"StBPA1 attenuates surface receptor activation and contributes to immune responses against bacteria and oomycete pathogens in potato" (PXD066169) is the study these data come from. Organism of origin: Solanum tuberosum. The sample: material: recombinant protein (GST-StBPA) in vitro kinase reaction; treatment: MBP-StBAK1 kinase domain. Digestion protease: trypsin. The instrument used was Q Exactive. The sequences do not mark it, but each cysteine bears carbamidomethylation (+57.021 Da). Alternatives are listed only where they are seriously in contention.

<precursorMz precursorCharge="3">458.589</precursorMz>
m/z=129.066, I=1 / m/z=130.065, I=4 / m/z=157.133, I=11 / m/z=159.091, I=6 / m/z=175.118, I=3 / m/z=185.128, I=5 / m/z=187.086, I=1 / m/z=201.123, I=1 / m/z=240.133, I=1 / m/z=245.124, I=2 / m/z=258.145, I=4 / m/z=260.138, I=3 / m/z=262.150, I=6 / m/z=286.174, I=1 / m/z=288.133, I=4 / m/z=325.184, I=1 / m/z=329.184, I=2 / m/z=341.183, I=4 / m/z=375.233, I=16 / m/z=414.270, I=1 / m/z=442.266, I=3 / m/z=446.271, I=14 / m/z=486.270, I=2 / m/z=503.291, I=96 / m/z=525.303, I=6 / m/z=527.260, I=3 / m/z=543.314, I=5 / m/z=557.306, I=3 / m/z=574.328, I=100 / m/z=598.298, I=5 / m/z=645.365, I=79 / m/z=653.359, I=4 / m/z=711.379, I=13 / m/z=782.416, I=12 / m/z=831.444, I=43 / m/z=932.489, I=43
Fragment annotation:
m/z 175.118: y1 +R
m/z 262.150: y2 +S
m/z 375.233: y3 +L
m/z 446.271: y4 +A
m/z 503.291: y5 +G
m/z 574.328: y6 +A
m/z 645.365: y7 +A
m/z 831.444: y8 +W
m/z 932.489: y9 +T
m/z 185.128: b2 +AL
m/z 286.174: b3 +T
m/z 442.266: b5 +GV
m/z 543.314: b6 +T
m/z 245.124: y2-NH3
m/z 486.270: y5-NH3
m/z 557.306: y6-NH3
m/z 325.184: b4-H2O
m/z 525.303: b6-H2O
m/z 711.379: b7-H2O
m/z 782.416: b8-H2O
m/z 157.133: a2
m/z 414.270: a5
m/z 129.066: internal AG
m/z 201.123: internal VT
m/z 240.133: internal TGV-H2O
m/z 258.145: internal TGV
m/z 260.138: internal TW-CO
m/z 288.133: internal TW
m/z 159.091: Imm-W
Proposed sequence: ALTGVTWAAGALSR
Chance of being right: 0.99
Bonds covered: 11 of 13; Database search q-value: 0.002; Measured neutral mass: 1372.745 Da; Cleavage: one end was not made by the enzyme; Residues whose order the peaks leave open: A1-L2, G4-V5